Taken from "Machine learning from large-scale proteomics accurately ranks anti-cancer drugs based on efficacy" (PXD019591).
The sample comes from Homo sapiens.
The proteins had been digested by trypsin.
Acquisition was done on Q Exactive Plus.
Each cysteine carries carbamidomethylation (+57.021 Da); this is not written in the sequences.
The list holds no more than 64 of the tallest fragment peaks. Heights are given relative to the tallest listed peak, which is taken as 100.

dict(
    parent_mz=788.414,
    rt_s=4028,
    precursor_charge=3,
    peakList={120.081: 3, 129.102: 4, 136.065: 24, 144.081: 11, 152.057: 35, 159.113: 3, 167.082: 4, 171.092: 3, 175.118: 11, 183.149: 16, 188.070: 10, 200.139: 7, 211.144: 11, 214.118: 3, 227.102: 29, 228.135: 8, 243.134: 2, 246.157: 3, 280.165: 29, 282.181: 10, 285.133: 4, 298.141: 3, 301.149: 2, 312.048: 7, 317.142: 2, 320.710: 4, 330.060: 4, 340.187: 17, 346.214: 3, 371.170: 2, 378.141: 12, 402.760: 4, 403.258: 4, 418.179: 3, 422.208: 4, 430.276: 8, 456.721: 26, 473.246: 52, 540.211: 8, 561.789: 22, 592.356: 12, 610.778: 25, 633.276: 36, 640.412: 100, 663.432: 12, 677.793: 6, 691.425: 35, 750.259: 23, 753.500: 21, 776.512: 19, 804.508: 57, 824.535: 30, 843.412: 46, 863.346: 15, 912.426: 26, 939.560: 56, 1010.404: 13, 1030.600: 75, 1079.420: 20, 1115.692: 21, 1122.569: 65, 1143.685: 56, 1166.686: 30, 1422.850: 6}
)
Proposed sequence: RPAGPLVLPELPLS(ph)PLCPSNR
Est. probability: 0.99
Formula: C102H172N29O31PS; Theoretical neutral mass: 2362.2232 Da; Explained intensity: 59%; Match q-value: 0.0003; Precursor neutral mass: 2362.220 Da
Identified fragments:
* 1030.60 = b10
* 1122.57 = y10-98
* 804.51 = b8
* 1143.69 = b11
* 473.25 = y4
* 843.41 = y7
* 633.28 = y5
* 691.43 = b7
* 227.10 = internal-PE
* 912.43 = y8-98
* 456.72 = y8-98^2
* 610.78 = y10^2
* 561.79 = y10-98^2
* 1115.69 = a11
* 776.51 = a8
* 340.19 = internal-LPE
* 183.15 = internal-PL-28
* 1010.40 = y8
* 592.36 = b6
* 378.14 = internal-PLS(ph)
* 663.43 = a7
* 211.14 = internal-PL
* 175.12 = y1
* 1422.85 = b14-98
* 422.21 = y7^2
* 403.26 = b8^2 M+1
* 402.76 = b8^2
* 346.21 = b7^2
* 317.14 = y5^2
* 243.13 = internal-EL